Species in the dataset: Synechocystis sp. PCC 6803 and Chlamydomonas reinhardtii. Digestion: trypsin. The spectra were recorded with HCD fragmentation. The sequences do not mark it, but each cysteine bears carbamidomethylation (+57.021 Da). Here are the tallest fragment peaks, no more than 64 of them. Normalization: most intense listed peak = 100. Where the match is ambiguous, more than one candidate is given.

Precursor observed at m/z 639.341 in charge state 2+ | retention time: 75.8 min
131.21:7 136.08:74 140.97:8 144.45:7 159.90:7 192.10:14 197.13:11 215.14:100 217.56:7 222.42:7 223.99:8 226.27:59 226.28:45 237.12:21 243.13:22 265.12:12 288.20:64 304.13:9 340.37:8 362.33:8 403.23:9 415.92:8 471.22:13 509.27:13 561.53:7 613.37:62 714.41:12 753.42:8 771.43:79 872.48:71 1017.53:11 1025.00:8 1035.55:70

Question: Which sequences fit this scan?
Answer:
* EIYTGTPIDLR (prob. 0.99)

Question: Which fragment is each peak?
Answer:
288.20 → y2+
403.23 → y3+
613.37 → y5+
714.41 → y6+
771.43 → y7+
872.48 → y8+
1035.55 → y9+
243.13 → b2+
753.42 → y7-H2O+
1017.53 → y9-H2O+
509.27 → y9-H2O++
215.14 → a2+
237.12 → int YT-CO
265.12 → int YT
136.08 → immonium Y

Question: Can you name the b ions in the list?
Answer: b2.

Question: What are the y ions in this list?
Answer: y2, y3, y5, y6, y7, y8 and y9.

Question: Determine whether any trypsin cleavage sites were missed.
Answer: No.

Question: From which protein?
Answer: Peptidase M11 gametolysin domain-containing protein (CHLRE_09g393700v5, A8IZV1, Chlamydomonas reinhardtii), residues 188 to 198; it is shared, with other genes numbering 1.